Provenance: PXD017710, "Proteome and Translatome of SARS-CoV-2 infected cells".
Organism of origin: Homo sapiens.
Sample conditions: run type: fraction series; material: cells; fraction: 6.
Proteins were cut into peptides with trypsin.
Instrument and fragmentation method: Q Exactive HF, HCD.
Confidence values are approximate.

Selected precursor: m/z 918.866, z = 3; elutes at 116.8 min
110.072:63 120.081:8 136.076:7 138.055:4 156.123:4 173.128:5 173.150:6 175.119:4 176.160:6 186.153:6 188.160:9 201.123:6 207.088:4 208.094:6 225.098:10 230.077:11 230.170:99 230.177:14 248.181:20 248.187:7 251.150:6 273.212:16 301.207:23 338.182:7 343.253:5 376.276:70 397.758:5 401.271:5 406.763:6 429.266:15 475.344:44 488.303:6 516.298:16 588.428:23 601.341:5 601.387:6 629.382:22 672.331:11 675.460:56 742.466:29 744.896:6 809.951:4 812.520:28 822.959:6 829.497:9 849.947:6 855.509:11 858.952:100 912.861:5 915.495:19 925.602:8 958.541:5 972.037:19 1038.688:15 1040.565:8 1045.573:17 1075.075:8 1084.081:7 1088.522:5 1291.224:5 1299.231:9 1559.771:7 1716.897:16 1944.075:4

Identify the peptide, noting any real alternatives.
* (tmt)-AQSLLSTDREASIDILHSIVK(tmt) (0.99)

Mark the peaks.
110.072 [Imm-H] | 173.128 [SL-CO internal] | 201.123 [SL internal] | 207.088 [HS-H2O internal] | 225.098 [HS internal] | 230.170 [whole tag] | 251.150 [LH internal] | 273.212 [a(1)] | 301.207 [b(1)] | 338.182 [LHS internal] | 376.276 [y(1)] | 397.758 [y(5)-H2O++] | 401.271 [a(2)] | 406.763 [y(5)++] | 429.266 [b(2)] | 475.344 [y(2)] | 488.303 [a(3)] | 516.298 [b(3)] | 588.428 [y(3)] | 601.341 [b(9)++] | 601.387 [a(4)] | 629.382 [b(4)] | 675.460 [y(4)] | 742.466 [b(5)] | 744.896 [b(12)++] | 812.520 [y(5)] | 829.497 [b(6)] | 849.947 [b(14)-H2O++] | 855.509 [y(13)++] | 858.952 [b(14)++] | 912.861 [precursor-H2O+++] | 915.495 [b(15)++] | 925.602 [y(6)] | 972.037 [b(16)++] | 1038.688 [y(7)] | 1040.565 [b(17)++] | 1045.573 [b(8)] | 1075.075 [b(18)-H2O++] | 1084.081 [b(18)++] | 1716.897 [b(14)]

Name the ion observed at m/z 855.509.
The peak at m/z 855.509 is assigned to y(13)++, which represents the last 13 residues (REASIDILHSIVK), charge 2+.

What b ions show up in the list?
b1, b2, b3, b4, b5, b6, b8, b9, b12, b14, b15, b16, b17 and b18.

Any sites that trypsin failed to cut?
Yes, 1: after R9.

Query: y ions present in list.
y1, y2, y3, y4, y5, y6, y7 and y13.